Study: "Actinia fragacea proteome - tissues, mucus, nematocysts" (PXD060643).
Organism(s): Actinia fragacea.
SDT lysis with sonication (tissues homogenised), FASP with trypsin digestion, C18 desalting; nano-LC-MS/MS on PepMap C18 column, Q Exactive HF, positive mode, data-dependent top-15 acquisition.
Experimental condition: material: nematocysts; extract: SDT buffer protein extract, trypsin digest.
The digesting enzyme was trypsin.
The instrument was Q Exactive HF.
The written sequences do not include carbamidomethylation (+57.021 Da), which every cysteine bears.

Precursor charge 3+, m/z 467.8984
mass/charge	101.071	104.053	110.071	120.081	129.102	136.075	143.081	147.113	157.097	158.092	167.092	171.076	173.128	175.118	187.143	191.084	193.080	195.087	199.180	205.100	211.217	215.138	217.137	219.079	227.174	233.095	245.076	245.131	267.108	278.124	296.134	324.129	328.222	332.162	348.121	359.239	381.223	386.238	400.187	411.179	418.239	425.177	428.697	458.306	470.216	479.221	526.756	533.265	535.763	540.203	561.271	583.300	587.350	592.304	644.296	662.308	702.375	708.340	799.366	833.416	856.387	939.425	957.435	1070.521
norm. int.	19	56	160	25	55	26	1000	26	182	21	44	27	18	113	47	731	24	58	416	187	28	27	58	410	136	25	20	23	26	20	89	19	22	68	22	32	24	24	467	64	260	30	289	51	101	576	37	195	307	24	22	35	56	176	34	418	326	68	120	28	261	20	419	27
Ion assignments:
- 104.053: immonium M
- 110.071: immonium H
- 158.092: y1-NH3
- 167.092: int GH-CO
- 175.118: y1
- 187.143: int IT-CO
- 191.084: a2
- 195.087: int GH
- 199.180: int LI-CO
- 215.138: int IT
- 217.137: int ML-CO
- 219.079: b2
- 227.174: int LI
- 245.076: int ED
- 245.131: int ML
- 267.108: int HE
- 278.124: int TGH-H2O
- 296.134: int TGH
- 324.129: int GHE
- 328.222: int LIT
- 332.162: b3
- 400.187: y7^2
- 418.239: y4
- 425.177: int TGHE
- 428.697: y8^2
- 470.216: y9-H2O^2
- 479.221: y9^2
- 526.756: y10-H2O^2
- 533.265: y5
- 535.763: y10^2
- 583.300: y11-H2O^2
- 592.304: y11^2
- 644.296: y6-H2O
- 662.308: y6
- 799.366: y7
- 856.387: y8
- 939.425: y9-H2O
- 957.435: y9
- 1070.521: y10
Hits:
* SMLITGHEDGSVR (prob. 99%)
Modified residues: none; Calculated monoisotopic mass: 1400.6718 Da; Error: +1.1 ppm; Explained intensity: 73%; Cleavages seen: 9 of 12; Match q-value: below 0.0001; Order not shown by the fragments: S1-M2, G10-V12